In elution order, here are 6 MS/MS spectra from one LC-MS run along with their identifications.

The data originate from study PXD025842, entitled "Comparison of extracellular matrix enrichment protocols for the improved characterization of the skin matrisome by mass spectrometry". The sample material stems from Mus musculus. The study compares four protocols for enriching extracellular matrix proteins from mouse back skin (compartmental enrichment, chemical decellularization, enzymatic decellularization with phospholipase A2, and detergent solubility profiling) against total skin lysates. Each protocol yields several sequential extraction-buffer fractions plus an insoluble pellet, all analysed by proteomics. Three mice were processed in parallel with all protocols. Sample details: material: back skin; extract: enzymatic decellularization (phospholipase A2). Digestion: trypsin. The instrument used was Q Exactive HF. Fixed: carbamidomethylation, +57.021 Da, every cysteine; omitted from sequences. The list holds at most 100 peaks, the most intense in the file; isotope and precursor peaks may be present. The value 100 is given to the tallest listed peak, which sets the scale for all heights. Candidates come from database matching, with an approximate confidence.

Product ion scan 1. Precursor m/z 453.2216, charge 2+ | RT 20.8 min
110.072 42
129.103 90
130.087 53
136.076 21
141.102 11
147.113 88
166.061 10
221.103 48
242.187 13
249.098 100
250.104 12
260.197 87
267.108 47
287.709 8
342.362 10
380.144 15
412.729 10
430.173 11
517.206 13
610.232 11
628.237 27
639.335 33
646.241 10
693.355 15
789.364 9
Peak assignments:
110.072,imm(H)
129.103,y1-H2O
130.087,y1-NH3
136.076,imm(Y)
147.113,y1
242.187,y2-H2O
249.098,b2-H2O
250.104,b2-H2O iso1
260.197,y2
267.108,b2
380.144,internal-YTD
430.173,b3
517.206,internal-HYTD
628.237,b5-H2O
639.335,y5
646.241,b5
Putative peptide: EHYTDLK
Probability: 0.98
Formula: C40H60N10O14 | Precursor error: -0.4 ppm | Cleavages seen: 4 of 6 | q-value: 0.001 | Observed mass: 904.429 Da

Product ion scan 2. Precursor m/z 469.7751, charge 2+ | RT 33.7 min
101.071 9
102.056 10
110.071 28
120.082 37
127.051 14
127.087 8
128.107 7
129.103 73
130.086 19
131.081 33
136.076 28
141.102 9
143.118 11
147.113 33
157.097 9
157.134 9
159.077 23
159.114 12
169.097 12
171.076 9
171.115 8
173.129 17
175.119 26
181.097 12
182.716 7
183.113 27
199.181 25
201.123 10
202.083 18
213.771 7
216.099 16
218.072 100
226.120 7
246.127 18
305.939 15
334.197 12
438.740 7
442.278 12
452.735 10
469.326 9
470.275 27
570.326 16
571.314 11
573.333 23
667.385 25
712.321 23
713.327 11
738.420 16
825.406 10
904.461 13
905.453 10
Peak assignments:
173.129,a2
175.119,y1
183.113,b2-H2O
201.123,b2
334.197,y6²⁺
570.326,y5
667.385,y6
738.420,y7
Putative peptide: VTAPPNALR
Probability: 0.95
Formula: C41H71N13O12 | Precursor error: +1.2 ppm | Cleavages seen: 4 of 8 | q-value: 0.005 | Observed mass: 937.536 Da

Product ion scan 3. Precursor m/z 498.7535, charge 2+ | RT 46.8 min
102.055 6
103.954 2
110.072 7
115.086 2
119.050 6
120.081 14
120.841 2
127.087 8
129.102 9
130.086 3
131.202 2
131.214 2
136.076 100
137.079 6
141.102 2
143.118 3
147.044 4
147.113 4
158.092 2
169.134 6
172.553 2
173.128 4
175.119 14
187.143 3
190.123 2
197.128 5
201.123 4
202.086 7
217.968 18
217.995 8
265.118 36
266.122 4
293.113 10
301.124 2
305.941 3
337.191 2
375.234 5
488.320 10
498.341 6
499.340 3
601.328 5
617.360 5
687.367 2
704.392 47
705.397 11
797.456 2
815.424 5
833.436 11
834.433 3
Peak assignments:
102.055,imm(E)
136.076,imm(Y)
137.079,imm(Y) iso1
158.092,y1-NH3
173.128,internal-LS-CO
175.119,y1
201.123,internal-LS
265.118,a2
266.122,a2 iso1
293.113,b2
375.234,y3
488.320,y4
617.360,y5
687.367,y6-NH3
704.392,y6
705.397,y6 iso1
815.424,y7-H2O
833.436,y7
834.433,y7 iso1
Putative peptide: YESELSLR
Probability: 0.99
Formula: C43H69N11O16 | Precursor error: +0.1 ppm | Cleavages seen: 6 of 7 | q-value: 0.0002 | Observed mass: 995.492 Da

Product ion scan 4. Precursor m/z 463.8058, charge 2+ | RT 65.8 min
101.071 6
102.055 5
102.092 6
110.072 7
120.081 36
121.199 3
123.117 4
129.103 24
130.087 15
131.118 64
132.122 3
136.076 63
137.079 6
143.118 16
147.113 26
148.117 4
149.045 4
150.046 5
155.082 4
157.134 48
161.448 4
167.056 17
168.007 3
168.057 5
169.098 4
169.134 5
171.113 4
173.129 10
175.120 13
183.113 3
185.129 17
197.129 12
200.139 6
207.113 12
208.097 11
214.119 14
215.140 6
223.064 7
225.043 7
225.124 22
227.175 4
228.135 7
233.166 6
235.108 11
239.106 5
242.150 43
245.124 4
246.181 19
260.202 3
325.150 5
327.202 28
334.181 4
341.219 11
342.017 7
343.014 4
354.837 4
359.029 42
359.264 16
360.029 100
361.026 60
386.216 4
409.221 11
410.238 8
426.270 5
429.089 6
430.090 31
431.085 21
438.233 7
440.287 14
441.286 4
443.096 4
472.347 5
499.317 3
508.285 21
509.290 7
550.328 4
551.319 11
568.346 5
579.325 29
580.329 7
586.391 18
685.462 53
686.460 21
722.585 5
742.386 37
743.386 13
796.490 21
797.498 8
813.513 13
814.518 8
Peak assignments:
101.071,imm(Q)
129.103,y1-H2O
130.087,y1-NH3
147.113,y1
148.117,y1 iso1
225.124,b2-NH3
242.150,b2
246.181,y2
327.202,internal-VNI
341.219,b3
359.264,y3
438.233,b4-NH3
440.287,internal-VNIL
472.347,y4
550.328,b5-H2O
551.319,b5-NH3
568.346,b5
586.391,y5
685.462,y6
686.460,y6 iso1
796.490,y7-NH3
797.498,y7-NH3 iso1
813.513,y7
814.518,y7 iso1
Putative peptide: LQVNILVK
Probability: 0.90
Formula: C43H79N11O11 | Precursor error: +1.1 ppm | Cleavages seen: 7 of 7 | Observed mass: 925.597 Da

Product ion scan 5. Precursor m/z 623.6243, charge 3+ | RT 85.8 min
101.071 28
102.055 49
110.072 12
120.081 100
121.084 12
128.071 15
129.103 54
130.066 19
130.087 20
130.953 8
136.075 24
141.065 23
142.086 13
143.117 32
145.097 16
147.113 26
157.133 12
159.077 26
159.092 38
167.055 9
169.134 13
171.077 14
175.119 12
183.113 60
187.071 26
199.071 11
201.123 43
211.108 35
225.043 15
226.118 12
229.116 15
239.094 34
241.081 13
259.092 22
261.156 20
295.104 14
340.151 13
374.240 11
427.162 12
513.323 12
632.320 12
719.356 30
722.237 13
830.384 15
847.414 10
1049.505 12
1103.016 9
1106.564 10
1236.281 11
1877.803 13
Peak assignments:
101.071,imm(Q)
102.055,a1
120.081,imm(F)
121.084,imm(F) iso1
129.103,y1-H2O
130.087,y1-NH3
147.113,y1
159.092,imm(W)
201.123,a2
211.108,b2-H2O
229.116,b2
241.081,internal-EE-H2O
259.092,internal-EE
261.156,y2
340.151,b3-H2O
374.240,y3
632.320,y5
719.356,y6
830.384,y7-NH3
847.414,y7
1049.505,y9
Putative peptide: EVEEWFTTQSEELNK
Probability: 0.99
Formula: C82H121N19O31 | Precursor error: +1.9 ppm | Cleavages seen: 8 of 14 | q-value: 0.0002 | Observed mass: 1867.851 Da

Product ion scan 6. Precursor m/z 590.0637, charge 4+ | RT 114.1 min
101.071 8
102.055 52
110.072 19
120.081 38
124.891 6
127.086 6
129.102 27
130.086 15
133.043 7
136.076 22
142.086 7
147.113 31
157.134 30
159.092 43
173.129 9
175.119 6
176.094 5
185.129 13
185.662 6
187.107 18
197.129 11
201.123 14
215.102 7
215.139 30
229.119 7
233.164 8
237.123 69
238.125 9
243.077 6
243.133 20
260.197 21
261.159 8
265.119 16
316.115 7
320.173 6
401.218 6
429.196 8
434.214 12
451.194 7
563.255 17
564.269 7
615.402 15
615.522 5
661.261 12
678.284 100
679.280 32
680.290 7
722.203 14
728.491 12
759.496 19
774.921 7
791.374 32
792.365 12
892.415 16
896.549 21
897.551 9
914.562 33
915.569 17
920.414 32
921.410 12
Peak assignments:
102.055,imm(E)
110.072,imm(H)
129.102,y1-H2O
130.086,y1-NH3
136.076,imm(Y)
147.113,y1
260.197,y2
316.115,internal-EDA
320.173,b2
429.196,internal-LEDA
434.214,b3
563.255,b4
661.261,b5-NH3
678.284,b5
759.496,y7
791.374,b6
892.415,a7
896.549,y8
897.551,y8 iso1
920.414,b7
921.410,b7 iso1
Putative peptide: RYNEDLELEDAIHTAILTLK
Probability: 0.99
Formula: C104H169N27O35 | Precursor error: -0.7 ppm | Cleavages seen: 10 of 19 | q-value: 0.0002 | Observed mass: 2356.226 Da